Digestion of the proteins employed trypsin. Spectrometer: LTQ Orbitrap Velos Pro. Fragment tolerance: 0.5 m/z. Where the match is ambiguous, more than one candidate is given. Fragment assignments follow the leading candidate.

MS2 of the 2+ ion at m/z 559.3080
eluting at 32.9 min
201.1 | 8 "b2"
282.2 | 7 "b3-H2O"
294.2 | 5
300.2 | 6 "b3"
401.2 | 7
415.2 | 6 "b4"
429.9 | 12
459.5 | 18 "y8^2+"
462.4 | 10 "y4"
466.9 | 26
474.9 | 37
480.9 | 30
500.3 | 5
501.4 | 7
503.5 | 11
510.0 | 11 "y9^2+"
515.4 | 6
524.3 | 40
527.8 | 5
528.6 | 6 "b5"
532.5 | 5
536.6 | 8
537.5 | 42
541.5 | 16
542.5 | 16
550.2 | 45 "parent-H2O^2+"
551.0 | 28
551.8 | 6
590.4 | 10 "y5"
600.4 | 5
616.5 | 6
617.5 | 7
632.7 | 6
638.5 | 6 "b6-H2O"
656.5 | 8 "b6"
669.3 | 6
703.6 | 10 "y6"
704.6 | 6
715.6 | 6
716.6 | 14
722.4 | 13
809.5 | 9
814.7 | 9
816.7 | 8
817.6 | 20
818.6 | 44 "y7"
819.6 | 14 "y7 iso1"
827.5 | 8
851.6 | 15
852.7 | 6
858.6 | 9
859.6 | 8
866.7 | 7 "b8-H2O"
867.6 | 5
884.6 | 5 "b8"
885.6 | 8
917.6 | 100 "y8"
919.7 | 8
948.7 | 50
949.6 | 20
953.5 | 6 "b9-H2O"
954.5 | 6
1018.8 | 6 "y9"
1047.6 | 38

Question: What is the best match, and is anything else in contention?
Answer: VTVDLQEVSK
Match confidence: 99%

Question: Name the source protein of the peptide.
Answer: Glucose-specific phosphotransferase enzyme IIA component (crr, A0AAE2EJD7, Mycoplasma mycoides), residues 108 to 117.